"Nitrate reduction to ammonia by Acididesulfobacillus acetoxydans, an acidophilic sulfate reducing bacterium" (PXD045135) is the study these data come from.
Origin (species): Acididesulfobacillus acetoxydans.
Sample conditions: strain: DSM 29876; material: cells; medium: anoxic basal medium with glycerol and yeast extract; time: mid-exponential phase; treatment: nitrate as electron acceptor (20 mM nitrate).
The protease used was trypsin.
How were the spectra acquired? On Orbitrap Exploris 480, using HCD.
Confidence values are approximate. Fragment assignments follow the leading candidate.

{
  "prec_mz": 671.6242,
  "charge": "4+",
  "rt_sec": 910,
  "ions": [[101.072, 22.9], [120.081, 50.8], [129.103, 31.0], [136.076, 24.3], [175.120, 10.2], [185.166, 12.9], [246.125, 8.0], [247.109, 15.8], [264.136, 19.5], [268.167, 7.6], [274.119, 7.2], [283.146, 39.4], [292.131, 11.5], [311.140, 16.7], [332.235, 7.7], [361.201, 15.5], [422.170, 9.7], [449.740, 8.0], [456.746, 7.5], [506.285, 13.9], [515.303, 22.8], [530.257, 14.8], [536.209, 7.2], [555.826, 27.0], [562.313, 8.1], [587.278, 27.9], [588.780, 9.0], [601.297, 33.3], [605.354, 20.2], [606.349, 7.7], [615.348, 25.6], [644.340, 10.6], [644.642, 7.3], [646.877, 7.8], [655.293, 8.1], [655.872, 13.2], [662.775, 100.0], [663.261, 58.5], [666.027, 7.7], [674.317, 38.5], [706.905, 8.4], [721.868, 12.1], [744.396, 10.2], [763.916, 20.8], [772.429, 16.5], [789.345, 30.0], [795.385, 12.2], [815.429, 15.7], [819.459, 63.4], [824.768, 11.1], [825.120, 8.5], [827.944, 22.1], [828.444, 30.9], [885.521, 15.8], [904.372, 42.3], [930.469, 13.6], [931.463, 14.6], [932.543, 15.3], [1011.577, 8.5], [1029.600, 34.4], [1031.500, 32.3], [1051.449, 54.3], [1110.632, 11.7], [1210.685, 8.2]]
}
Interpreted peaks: 332.235 (y3+ +KGK); 562.313 (y5+ +TE); 819.459 (y8+ +GVT); 932.543 (y9+ +L); 1029.600 (y10+ +P); 515.303 (y10++); 456.746 (b8++); 1011.577 (b9+ +V); 506.285 (b9++); 1110.632 (b10+ +V); 555.826 (b10++); 605.354 (b11++ +V); 655.872 (b12++ +T); 763.916 (b14++ +TD); 827.944 (b15++ +Q); 129.103 (y1-H2O+); 828.444 (y16-NH3++); 646.877 (b12-H2O++); 185.166 (a2+); 268.167 (PLG internal); 101.072 (imm. Q)
Peptide: VLKGNRDEVVVTTDQPLGVTTEKGK, probability 90%
Precursor mass error: +4.6 ppm
Matched intensity: 31%
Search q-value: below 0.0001
Source protein: serine-type D-Ala-D-Ala carboxypeptidase (DEACI_2545, A0A8S0XY66)
Organism: Acididesulfobacillus acetoxydans
Precursor neutral mass: 2682.468 Da
Looks chimeric with: QYFDDSGPEER, 2+, precursor 671.79. Ions: 175.120 (y1+); 292.131 (b2+); 530.257 (y4+); 587.278 (y5+); 674.317 (y6+); 789.345 (y7+); 904.372 (y8+)